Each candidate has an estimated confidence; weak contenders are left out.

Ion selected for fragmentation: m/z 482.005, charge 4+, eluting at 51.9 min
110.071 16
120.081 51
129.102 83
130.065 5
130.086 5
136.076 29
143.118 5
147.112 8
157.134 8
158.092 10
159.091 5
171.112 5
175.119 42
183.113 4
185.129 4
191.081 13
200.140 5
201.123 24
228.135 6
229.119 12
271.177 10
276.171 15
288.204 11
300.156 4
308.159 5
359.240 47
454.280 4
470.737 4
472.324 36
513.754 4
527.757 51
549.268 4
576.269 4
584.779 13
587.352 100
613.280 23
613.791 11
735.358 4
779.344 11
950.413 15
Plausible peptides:
- FKAEQAHGANNGLDIALR | high
Intensity explained: 67%; Bonds covered: 9 of 17; Neutral mass: 1923.991 Da; Residues whose order the peaks leave open: F1-K2, A3-A9, G12-L13
Fragment annotation: {"110.071": "imm(H)", "120.081": "imm(F)", "143.118": "GL-CO internal", "157.134": "IA-CO internal", "158.092": "y1-NH3", "171.112": "GL internal", "175.119": "y1", "185.129": "IA internal", "200.140": "KA internal", "201.123": "LD-CO internal", "229.119": "LD internal", "271.177": "y2-NH3", "276.171": "b2", "288.204": "y2", "300.156": "DIA internal", "359.240": "y3", "470.737": "b9²⁺", "472.324": "y4", "527.757": "b10²⁺", "576.269": "b11-NH3²⁺", "584.779": "b11²⁺", "587.352": "y5"}

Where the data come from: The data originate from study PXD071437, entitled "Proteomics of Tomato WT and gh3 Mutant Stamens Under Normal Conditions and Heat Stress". The sample was prepared from Solanum lycopersicum. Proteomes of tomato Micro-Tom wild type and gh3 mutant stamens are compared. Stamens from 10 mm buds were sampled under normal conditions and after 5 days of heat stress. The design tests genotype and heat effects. Experimental condition: strain: Micro-Tom; material: stamens from 10 mm floral buds. Proteins were subjected to digestion with trypsin. Which instrument? Q Exactive.